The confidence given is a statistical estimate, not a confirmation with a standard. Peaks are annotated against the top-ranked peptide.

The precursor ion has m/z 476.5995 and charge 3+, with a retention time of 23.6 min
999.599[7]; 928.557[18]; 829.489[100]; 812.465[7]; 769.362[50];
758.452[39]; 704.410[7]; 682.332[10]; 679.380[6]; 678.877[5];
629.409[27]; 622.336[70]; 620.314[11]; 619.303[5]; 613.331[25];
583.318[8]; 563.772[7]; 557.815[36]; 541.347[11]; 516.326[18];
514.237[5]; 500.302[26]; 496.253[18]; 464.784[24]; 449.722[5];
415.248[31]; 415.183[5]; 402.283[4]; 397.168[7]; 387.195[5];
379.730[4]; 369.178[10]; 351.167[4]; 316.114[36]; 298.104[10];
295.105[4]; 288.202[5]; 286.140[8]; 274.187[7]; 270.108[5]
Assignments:
  274.187 y(2) +VR
  402.283 y(3) +K
  516.326 y(4) +N
  629.409 y(5) +L
  758.452 y(6) +E
  379.730 y(6)++
  829.489 y(7) +A
  415.248 y(7)++
  928.557 y(8) +V
  464.784 y(8)++
  999.599 y(9) +A
  500.302 y(9)++
  557.815 y(10)++ +D
  622.336 y(11)++ +E
  678.877 y(12)++ +L
  812.465 y(7)-NH3
  613.331 y(11)-H2O++
  286.140 internal DAV
  298.104 internal EDA-H2O
  316.114 internal EDA
  415.183 internal EDAV
  679.380 y(12)++ isotope
Matches:
1. ALEDAVAELNKVR	0.50
2. ALEDAVAEINKVR	0.50
These differ only by I and L, which have the same mass.
Neutral mass: 1426.777 Da

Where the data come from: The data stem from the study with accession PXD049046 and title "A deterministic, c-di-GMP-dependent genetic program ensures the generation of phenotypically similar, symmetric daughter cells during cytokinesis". Species sampled: Myxococcus xanthus. Conditions of this sample: material: cells; treatment: biotin 100 µM and cephalexin 35 µg/ml; time: 4 h; medium: 1% CTT liquid medium; extract: streptavidin enrichment of biotinylated proteins, on-bead tryptic digest. Digestion protease: trypsin. Peptides were fragmented with HCD and the spectra were recorded on Orbitrap Exploris 480.